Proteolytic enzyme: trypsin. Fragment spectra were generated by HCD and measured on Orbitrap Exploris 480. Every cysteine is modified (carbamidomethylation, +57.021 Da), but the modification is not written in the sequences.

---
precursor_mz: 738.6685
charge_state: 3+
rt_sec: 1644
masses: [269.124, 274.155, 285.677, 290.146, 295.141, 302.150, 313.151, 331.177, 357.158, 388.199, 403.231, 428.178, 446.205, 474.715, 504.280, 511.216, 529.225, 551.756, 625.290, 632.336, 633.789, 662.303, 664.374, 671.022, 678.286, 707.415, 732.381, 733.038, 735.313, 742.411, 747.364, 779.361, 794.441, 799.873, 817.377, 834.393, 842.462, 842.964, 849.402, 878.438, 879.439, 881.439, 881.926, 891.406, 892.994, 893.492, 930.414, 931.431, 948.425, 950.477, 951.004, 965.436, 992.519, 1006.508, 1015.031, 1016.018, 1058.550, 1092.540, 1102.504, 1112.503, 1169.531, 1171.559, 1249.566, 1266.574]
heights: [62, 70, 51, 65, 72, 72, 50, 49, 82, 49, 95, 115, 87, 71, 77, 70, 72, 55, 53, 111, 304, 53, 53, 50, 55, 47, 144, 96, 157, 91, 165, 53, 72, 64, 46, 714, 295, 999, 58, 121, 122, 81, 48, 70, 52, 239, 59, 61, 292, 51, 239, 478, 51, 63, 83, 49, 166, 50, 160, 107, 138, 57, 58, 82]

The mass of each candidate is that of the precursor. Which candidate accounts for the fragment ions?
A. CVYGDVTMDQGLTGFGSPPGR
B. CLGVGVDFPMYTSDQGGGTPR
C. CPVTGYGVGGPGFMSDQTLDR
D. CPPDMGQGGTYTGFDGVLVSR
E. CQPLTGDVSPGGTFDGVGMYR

C fits best.

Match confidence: 98%
Ion assignments:
m/z 290.146: y2
m/z 403.231: y3
m/z 504.280: y4
m/z 632.336: y5
m/z 747.364: y6
m/z 965.436: y8
m/z 1112.503: y9
m/z 1169.531: y10
m/z 1266.574: y11
m/z 633.789: y11++
m/z 662.303: y12++
m/z 357.158: b3
m/z 678.286: b6
m/z 735.313: b7
m/z 834.393: b8
m/z 891.406: b9
m/z 948.425: b10
m/z 1102.504: b12
m/z 1249.566: b13
m/z 817.377: y7-NH3
m/z 474.715: y8-NH3++
m/z 625.290: y11-NH3++
m/z 930.414: b10-H2O
m/z 269.124: internal GGPG
m/z 302.150: internal PGF